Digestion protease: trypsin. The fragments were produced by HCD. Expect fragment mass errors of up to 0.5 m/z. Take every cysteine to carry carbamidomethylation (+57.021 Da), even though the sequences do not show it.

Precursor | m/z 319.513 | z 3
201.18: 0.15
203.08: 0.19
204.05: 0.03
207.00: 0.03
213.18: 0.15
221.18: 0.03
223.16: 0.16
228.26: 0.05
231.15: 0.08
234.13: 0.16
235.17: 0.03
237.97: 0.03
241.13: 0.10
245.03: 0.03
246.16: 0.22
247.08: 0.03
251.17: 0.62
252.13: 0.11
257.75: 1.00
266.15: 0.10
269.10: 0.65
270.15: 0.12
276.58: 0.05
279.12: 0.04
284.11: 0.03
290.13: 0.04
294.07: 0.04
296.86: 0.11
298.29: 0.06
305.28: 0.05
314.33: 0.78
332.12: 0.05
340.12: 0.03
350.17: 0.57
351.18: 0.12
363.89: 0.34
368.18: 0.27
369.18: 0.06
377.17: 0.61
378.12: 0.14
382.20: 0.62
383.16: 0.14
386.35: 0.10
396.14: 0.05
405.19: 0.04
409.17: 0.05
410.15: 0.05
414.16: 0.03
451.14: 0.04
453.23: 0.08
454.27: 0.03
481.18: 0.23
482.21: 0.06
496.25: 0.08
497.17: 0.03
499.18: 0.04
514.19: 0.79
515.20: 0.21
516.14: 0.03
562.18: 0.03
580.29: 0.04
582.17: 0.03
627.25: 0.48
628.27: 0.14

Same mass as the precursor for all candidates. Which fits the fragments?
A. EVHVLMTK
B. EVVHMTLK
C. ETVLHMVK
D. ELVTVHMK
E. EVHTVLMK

Answer: C

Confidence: 99%
Peak labels:
203.08 a2
213.18 b4-H2O^2 or b2-H2O
231.15 b2
246.16 y2
257.75 y4^2
314.33 y5^2
363.89 y6^2
377.17 y3
378.12 y3 M+1
514.19 y4
515.20 y4 M+1
580.29 b5
627.25 y5
628.27 y5 M+1